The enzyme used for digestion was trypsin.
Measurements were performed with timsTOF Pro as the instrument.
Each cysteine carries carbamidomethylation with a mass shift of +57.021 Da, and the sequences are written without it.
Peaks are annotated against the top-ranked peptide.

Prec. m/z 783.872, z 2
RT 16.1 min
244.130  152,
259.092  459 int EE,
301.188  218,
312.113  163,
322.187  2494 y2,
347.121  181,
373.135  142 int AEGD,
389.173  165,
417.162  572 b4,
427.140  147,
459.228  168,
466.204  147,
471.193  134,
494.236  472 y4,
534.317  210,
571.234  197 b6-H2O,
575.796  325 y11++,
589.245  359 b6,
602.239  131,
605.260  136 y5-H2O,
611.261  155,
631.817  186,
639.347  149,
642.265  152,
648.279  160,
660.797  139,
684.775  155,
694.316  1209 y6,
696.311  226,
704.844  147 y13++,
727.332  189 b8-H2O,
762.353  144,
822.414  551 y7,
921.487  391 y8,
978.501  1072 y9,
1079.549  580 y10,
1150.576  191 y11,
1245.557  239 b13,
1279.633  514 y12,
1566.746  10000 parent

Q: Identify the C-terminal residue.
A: Arginine, i.e. R.

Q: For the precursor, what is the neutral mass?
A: 1565.729 Da. Working: subtract the proton mass 1.00728 from the m/z, then multiply by 2.

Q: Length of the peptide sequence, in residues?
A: Its length is 15 residues.

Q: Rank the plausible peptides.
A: ASEEATGVKAEGDFR (confidence 0.99)